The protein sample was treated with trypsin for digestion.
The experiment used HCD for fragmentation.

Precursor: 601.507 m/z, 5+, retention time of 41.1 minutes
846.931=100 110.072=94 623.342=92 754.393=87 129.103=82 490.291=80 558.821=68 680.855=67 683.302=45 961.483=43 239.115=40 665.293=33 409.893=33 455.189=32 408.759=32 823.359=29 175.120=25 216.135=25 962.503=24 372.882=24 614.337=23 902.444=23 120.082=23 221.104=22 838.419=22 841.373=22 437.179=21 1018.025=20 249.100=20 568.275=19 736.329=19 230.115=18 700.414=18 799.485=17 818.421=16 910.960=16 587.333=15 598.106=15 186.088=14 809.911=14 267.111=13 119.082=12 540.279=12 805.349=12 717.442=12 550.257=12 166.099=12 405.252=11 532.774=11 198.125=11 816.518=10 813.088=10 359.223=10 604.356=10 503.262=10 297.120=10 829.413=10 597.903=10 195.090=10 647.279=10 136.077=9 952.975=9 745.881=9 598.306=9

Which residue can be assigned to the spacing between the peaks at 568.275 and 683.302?
The step is 115.027; aspartate (D) has residue mass 115.027 and matches it.

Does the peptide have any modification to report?
None to report.

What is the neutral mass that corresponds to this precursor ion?
First m/z − 1.00728, then × 5: 3002.499 Da.

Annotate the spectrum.
110.072 -> imm(H), 120.082 -> imm(F), 136.077 -> imm(Y), 175.120 -> y1, 186.088 -> internal QG, 198.125 -> internal SK-H2O, 216.135 -> internal SK, 221.104 -> b2-H2O, 230.115 -> internal TQ, 239.115 -> b2, 249.100 -> internal EH-H2O, 267.111 -> internal EH, 359.223 -> y6 2+, 372.882 -> y9 3+, 408.759 -> y7 2+, 437.179 -> b4-H2O, 455.189 -> b4, 490.291 -> y8 2+, 503.262 -> y12 3+, 532.774 -> b10-H2O 2+, 540.279 -> a5, 558.821 -> y9 2+, 568.275 -> b5, 587.333 -> y5-NH3, 597.903 -> precursor-H2O 5+, 598.106 -> precursor-NH3 5+, 598.306 -> precursor-NH3 5+ isotope, 604.356 -> y5, 614.337 -> y10-H2O 2+, 623.342 -> y10 2+, 665.293 -> b6-H2O, 680.855 -> y11 2+, 683.302 -> b6, 700.414 -> y6-NH3, 717.442 -> y6, 736.329 -> b7-H2O, 745.881 -> y12-NH3 2+, 754.393 -> y12 2+, 799.485 -> y7-NH3, 809.911 -> y13-NH3 2+, 818.421 -> y13 2+, 823.359 -> b8-H2O, 838.419 -> y14-NH3 2+, 841.373 -> b8, 846.931 -> y14 2+, 902.444 -> y15-NH3 2+, 910.960 -> y15 2+, 952.975 -> y16-NH3 2+, 961.483 -> y16 2+, 1018.025 -> y17 2+

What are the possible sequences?
HTTDLDASKITQGQFDEHYVLSSRVR (firm, 99%)

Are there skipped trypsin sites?
The count is 2, after K9 and R24.

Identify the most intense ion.
That's y14 2+ at m/z 846.931, in other words the last 14 residues (GQFDEHYVLSSRVR), charge 2+.

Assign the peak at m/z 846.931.
Assignment for m/z 846.931: y14 2+, i.e. the last 14 residues (GQFDEHYVLSSRVR), charge 2+.